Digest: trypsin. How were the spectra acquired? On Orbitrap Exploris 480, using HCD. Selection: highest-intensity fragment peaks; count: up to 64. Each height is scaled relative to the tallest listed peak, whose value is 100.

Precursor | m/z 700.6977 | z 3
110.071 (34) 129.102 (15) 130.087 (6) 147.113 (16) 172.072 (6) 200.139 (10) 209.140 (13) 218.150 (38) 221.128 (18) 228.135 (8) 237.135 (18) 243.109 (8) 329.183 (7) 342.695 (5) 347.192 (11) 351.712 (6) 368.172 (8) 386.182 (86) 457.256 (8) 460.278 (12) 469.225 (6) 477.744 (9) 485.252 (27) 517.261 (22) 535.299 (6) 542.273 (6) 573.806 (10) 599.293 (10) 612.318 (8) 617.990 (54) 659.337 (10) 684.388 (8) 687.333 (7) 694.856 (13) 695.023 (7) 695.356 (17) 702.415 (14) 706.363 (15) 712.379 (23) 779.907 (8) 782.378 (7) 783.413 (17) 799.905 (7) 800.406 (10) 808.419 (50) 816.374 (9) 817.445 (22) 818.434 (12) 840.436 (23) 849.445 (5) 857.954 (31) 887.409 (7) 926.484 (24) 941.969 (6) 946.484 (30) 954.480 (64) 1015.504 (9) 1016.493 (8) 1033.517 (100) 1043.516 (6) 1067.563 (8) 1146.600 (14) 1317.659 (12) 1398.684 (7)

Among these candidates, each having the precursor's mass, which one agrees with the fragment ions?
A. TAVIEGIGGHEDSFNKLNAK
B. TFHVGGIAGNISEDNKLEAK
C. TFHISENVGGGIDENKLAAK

Candidate B, TFHVGGIAGNISEDNKLEAK. Number of matched b and y ions: 4 for A, 30 for B and 6 for C.

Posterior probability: 0.99
Fragment assignments:
y1 147.113
y2 218.150
y3 347.192
y4 460.278
y6 702.415
y6 2+ 351.712
y7 817.445
y8 946.484
y9 1033.517
y9 2+ 517.261
y10 1146.600
y10 2+ 573.806
y12 1317.659
y12 2+ 659.337
y13 2+ 694.856
y15 2+ 779.907
y16 2+ 808.419
y17 2+ 857.954
y18 2+ 926.484
y18 3+ 617.990
b3 386.182
b4 485.252
b5 542.273
b6 599.293
b7 712.379
b8 783.413
b9 840.436
b10 954.480
b10 2+ 477.744
b11 1067.563
b18 2+ 941.969
y1-H2O 129.102
y1-NH3 130.087
y2-H2O 200.139
y3-H2O 329.183
y9-H2O 1015.504
y9-NH3 1016.493
y16-NH3 2+ 799.905
y17-NH3 2+ 849.445
b3-H2O 368.172
b10-NH3 2+ 469.225
a2 221.128
a4 457.256
a7 684.388
precursor-NH3 3+ 695.023
internal GN 172.072
internal HV-CO 209.140
internal NI 228.135
internal HV 237.135
internal AGN 243.109
imm(H) 110.071
y13 2+ isotope 695.356
y16-NH3 2+ isotope 800.406